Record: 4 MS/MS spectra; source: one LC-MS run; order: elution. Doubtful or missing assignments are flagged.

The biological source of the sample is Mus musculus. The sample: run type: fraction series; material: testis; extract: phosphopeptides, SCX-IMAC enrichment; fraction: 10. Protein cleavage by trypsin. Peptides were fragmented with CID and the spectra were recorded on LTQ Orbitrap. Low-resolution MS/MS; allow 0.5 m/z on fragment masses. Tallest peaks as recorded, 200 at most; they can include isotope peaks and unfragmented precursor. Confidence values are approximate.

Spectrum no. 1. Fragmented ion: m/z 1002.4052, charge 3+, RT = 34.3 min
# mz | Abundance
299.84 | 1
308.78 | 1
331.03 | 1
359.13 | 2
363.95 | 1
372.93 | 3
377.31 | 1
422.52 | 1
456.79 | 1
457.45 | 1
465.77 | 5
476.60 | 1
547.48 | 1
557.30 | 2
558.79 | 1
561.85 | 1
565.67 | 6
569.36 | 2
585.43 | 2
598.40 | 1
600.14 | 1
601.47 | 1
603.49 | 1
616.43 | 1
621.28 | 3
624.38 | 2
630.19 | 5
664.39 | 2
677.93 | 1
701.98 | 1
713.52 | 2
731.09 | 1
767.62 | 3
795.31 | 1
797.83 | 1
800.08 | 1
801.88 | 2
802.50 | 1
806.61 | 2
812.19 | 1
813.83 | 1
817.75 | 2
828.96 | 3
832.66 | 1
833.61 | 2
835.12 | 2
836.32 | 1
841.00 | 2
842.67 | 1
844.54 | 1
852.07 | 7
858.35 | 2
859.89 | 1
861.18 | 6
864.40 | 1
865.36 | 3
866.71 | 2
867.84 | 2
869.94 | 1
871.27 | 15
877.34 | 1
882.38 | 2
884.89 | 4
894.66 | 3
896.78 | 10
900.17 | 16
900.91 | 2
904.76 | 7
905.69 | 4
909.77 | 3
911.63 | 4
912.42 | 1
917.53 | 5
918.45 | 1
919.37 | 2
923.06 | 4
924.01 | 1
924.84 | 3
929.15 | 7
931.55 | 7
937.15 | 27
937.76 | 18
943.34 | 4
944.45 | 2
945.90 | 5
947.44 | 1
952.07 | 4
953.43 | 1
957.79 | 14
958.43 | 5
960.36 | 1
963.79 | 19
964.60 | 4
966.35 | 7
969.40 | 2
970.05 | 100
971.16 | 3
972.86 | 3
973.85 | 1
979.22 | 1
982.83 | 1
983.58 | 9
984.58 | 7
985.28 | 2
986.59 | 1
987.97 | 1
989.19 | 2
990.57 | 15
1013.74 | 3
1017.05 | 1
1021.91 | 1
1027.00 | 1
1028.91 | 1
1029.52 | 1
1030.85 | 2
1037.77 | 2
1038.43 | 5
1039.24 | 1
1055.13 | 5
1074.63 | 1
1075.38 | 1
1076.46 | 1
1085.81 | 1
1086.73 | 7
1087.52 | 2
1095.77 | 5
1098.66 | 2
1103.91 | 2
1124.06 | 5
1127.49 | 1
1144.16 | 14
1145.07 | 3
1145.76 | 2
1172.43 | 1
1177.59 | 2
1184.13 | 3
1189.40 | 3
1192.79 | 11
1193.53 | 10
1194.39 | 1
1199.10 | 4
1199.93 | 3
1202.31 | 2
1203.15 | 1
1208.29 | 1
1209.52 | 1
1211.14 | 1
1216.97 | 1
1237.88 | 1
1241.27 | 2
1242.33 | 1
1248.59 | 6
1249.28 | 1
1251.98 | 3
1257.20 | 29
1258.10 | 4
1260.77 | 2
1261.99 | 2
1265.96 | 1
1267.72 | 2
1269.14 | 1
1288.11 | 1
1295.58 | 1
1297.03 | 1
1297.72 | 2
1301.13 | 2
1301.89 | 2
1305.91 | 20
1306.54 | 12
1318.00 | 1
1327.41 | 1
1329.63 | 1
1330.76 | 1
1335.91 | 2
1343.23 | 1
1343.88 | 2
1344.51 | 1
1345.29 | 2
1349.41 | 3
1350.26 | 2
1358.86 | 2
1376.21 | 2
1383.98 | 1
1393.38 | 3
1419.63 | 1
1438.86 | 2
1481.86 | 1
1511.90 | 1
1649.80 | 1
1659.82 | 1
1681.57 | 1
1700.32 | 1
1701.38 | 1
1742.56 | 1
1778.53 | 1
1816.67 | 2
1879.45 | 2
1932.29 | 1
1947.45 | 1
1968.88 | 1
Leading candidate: GYSSPEPDIQDS[Phospho]S[Phospho]GS[Phospho]EAQSVKPSTRR
Certainty: likely, 80%
Interpreted peaks:
y6^2+ 372.93
y8^2+ 465.77
b6 621.28
y12-98^2+ 664.39
y22^3+ 871.27
y24-98^3+ 896.78
y23^3+ or y15-18^2+ 900.17
y16-98^2+ 917.53
y16-18^2+ or y16-17^2+ 957.79
y16^2+ 966.35
precursor-98^3+ 970.05
y25^3+ 983.58
y20-98^2+ or y19^2+ 1144.16
b11 1189.40
y20^2+ 1192.79
y22-98^2+ 1257.20
y22^2+ 1305.91
y15 1816.67

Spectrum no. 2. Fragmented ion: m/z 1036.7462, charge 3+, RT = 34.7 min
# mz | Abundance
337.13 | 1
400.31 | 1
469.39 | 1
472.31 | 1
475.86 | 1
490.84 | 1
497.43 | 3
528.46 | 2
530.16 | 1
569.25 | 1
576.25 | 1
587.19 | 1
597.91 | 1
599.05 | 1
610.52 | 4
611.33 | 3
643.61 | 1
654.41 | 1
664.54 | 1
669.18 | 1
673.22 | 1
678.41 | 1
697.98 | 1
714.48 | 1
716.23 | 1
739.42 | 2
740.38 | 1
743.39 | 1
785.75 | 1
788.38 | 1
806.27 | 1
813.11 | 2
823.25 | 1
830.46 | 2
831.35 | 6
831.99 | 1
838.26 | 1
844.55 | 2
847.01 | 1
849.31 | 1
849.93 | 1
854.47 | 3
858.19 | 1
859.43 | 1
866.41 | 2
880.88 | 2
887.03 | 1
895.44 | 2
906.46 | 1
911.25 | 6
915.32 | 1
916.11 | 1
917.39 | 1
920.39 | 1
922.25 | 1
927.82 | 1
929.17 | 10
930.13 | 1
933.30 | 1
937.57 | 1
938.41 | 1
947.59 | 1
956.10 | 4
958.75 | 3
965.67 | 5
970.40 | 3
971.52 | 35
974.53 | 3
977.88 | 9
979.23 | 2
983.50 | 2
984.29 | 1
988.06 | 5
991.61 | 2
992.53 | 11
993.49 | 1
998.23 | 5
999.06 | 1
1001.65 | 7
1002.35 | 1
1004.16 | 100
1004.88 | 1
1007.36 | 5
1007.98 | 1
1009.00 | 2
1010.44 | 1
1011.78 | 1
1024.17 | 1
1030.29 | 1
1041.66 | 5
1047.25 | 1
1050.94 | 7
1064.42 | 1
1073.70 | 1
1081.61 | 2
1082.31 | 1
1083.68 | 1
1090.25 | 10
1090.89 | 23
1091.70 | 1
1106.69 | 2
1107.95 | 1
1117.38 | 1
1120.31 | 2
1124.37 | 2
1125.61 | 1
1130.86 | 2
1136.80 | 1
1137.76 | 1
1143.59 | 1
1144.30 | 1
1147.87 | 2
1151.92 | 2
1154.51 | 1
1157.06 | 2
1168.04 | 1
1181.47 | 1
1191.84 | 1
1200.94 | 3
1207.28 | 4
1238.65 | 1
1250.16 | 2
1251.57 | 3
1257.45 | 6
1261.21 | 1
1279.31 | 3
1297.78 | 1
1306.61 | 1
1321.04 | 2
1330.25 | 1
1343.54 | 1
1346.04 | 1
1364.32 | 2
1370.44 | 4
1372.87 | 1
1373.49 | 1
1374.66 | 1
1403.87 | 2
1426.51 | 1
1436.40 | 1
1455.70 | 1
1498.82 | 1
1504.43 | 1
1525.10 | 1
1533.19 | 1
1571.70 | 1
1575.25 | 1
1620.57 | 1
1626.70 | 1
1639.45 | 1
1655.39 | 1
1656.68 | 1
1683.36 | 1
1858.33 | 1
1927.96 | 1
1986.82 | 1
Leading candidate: VS[Phospho]DSESEDPPRPQAS[Phospho]DSES[Phospho]EELPKPR
Certainty: unlikely, 30%
Not ruled out: VS[Phospho]DSESEDPPRPQAS[Phospho]DS[Phospho]ESEELPKPR [unlikely, 20%]; VSDS[Phospho]ESEDPPRPQAS[Phospho]DSES[Phospho]EELPKPR [unlikely, 20%]; VSDS[Phospho]ESEDPPRPQAS[Phospho]DS[Phospho]ESEELPKPR [unlikely, 15%]
The doubt is over which residue is modified.
Interpreted peaks (best match):
y4 497.43
b8-98 831.35
b8-18 911.25
b8 929.17
b8 M+1 930.13
y25-98^3+ 971.52
precursor-98^3+ 1004.16
y18^2+ 1090.89
b21-98^2+ 1200.94
y21-98^2+ 1207.28
b21^2+ 1250.16
y10 1251.57
b22-98^2+ 1257.45
b11 1279.31
b24-98^2+ 1370.44

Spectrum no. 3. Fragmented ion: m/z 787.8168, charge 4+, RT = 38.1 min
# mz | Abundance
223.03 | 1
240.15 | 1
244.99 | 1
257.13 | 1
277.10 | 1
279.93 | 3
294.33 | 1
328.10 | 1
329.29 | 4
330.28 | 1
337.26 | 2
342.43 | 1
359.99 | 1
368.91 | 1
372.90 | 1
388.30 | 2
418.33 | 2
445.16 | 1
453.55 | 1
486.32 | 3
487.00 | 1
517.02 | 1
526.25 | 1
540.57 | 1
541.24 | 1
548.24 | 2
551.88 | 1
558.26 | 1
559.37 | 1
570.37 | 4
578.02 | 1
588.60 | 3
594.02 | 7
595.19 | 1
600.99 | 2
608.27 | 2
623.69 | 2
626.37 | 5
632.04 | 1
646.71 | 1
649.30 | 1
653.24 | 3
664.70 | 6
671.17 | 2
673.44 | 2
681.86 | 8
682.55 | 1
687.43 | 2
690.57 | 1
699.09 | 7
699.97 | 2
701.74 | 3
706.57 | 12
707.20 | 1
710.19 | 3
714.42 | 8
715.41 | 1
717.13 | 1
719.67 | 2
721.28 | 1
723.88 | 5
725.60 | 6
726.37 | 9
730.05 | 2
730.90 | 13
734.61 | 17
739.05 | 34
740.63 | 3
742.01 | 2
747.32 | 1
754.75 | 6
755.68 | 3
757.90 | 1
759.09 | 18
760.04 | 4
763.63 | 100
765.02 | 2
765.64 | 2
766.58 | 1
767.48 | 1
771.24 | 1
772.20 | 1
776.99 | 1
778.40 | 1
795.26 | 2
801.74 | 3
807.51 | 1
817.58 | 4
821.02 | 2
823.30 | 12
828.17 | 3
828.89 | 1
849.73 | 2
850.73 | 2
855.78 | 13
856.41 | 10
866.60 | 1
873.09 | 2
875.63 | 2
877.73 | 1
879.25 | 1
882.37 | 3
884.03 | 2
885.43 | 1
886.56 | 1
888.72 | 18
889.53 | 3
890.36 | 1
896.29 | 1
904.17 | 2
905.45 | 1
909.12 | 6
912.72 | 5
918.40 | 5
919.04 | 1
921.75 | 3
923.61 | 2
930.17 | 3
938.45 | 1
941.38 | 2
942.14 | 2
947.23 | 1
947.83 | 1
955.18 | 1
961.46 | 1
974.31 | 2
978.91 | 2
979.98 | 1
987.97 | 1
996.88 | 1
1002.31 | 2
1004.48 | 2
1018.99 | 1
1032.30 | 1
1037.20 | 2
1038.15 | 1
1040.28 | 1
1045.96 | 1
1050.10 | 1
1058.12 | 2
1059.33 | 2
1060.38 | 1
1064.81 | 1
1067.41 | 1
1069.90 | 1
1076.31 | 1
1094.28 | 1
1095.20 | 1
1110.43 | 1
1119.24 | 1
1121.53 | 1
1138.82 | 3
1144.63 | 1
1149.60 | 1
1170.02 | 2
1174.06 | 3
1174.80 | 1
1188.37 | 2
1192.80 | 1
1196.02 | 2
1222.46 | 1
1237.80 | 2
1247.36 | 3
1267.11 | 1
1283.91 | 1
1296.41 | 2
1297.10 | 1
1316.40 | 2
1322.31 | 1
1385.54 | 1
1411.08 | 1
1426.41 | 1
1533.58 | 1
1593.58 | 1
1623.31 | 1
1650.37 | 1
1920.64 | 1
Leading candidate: LDS[Phospho]AVYKSDDS[Phospho]S[Phospho]DEGSLHIDTDTKPGR
Certainty: unlikely, 20%
Not ruled out: LDSAVYKS[Phospho]DDS[Phospho]S[Phospho]DEGSLHIDTDTKPGR [unlikely, 15%]; LDS[Phospho]AVYKS[Phospho]DDSS[Phospho]DEGSLHIDTDTKPGR [unlikely, 15%]; LDSAVY[Phospho]KS[Phospho]DDSS[Phospho]DEGSLHIDTDTKPGR [unlikely, 10%]
The doubt is over which residue is modified.
Interpreted peaks (best match):
y5^2+ 279.93
y3 329.29
b5-18 548.24
y10^2+ 570.37
b11^2+ 671.17
y6 673.44
y13^2+ 699.09
b14-98^2+ 828.17
y16-98^2+ or y22-18^3+ 855.78
b15-98^2+ 856.41
y23-18^3+ 888.72
y17-18^2+ 978.91
b20-98^2+ 1138.82
b22-98^2+ 1247.36

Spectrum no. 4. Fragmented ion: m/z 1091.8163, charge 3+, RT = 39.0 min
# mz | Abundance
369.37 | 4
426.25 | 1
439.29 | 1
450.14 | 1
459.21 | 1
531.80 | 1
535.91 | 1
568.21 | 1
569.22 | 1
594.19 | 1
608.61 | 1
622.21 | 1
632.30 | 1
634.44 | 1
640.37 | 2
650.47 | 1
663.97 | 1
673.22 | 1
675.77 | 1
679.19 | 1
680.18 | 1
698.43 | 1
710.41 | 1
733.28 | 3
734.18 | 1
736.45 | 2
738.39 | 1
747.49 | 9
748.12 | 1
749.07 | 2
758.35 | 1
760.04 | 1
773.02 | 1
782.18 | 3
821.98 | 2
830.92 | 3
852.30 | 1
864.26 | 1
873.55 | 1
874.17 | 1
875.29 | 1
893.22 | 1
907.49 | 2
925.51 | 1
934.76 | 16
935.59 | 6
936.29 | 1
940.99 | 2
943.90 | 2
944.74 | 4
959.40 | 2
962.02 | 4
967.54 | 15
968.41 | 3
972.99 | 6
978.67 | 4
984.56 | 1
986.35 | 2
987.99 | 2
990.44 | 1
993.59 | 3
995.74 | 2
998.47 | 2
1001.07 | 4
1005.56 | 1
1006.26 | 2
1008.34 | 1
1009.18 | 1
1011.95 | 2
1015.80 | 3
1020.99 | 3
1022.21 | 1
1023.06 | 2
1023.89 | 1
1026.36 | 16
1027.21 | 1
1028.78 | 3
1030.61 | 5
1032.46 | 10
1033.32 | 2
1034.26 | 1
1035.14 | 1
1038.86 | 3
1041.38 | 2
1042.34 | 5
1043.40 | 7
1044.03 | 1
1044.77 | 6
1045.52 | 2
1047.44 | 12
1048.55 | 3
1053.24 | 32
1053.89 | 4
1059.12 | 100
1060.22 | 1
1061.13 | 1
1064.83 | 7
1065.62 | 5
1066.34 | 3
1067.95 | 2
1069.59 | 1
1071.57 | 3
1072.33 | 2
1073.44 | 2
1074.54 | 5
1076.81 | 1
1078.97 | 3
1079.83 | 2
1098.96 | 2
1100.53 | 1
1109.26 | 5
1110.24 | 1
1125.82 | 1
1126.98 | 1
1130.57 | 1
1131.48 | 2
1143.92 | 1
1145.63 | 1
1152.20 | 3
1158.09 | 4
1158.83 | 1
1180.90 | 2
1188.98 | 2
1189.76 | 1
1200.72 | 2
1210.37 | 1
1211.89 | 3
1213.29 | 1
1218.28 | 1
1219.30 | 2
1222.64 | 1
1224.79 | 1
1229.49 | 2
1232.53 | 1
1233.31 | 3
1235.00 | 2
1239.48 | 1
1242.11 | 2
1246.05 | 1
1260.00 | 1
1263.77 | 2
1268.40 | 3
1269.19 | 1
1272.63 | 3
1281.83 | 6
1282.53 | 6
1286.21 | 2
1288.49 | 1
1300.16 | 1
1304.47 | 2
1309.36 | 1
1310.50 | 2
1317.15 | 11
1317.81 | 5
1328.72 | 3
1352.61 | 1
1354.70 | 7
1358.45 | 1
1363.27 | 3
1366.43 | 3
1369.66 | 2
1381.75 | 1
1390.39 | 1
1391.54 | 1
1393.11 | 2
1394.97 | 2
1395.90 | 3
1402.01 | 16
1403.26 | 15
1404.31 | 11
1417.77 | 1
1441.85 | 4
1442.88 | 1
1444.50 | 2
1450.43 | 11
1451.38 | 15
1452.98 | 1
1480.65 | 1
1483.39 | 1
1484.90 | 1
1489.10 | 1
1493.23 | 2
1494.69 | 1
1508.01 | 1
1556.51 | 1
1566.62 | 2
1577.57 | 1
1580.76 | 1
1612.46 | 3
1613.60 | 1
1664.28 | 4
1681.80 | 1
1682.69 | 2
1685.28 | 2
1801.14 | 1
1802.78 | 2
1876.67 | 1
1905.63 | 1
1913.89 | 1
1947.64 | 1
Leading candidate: AAETPAVASC[Carbamidomethyl]WSGPQVS[Phospho]PEHKELSHS[Phospho]PPR picked at isotope +1
Certainty: likely, 75%
Not ruled out: AAETPAVASC[Carbamidomethyl]WSGPQVS[Phospho]PEHKELS[Phospho]HSPPR picked at isotope +1 [unlikely, 20%]
The doubt is over which residue is modified.
Interpreted peaks (best match):
y3 369.37
y12^2+ 747.49
y25^3+ 967.54
y9-98 1032.46
y9-98 M+1 1033.32
precursor-98^3+ 1059.12
y19-98^2+ 1109.26
y19^2+ 1158.09
b22^2+ 1200.72
y21^2+ 1281.83
y22^2+ 1317.15
y23-98^2+ 1317.81
y12-98 1395.90
y24^2+ or y25-98^2+ 1402.01
y25^2+ 1450.43